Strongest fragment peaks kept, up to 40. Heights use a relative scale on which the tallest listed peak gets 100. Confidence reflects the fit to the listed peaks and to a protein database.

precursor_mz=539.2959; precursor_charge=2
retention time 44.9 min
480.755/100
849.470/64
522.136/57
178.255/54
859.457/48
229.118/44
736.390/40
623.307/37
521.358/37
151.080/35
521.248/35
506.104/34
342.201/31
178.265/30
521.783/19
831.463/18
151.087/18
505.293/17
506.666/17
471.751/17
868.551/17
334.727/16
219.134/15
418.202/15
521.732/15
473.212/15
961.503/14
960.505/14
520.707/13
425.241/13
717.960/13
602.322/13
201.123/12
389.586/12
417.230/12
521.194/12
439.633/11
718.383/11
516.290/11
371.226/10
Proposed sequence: VEIIM(ox)KETV
ID confidence: 0.99
Runners-up: -
Formula: C47H84N10O16S | Calculated monoisotopic mass: 1076.5787 Da | Intensity explained: 48% | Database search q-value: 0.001 | Protein match: GDH/6PGL endoplasmic bifunctional protein (H6PD, O95479) | Location: 237-245 | Taxon: Homo sapiens | Observed mass: 1076.577 Da | Order taken from the database: V1-E2, K6-E7
Explained peaks: [(201.123, "a(2)"), (219.134, "y(2)"), (229.118, "b(2)"), (342.201, "b(3)"), (425.241, "y(7)^2"), (471.751, "b(8)-18^2"), (480.755, "b(8)^2"), (602.322, "b(5)"), (623.307, "y(5)"), (718.383, "y(6)-18"), (736.390, "y(6)"), (831.463, "y(7)-18"), (849.470, "y(7)"), (859.457, "b(7)"), (960.505, "b(8)"), (961.503, "b(8) isotope")]

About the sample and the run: This one is from Homo sapiens. Recorded for this sample: material: brain tumor tissue; clinical group: medulloblastoma; extract: HLA class I immunoprecipitation (W6/32). Take into account that no protease digestion was applied to these peptides. Recorded with CID fragmentation (instrument: Orbitrap Fusion Lumos).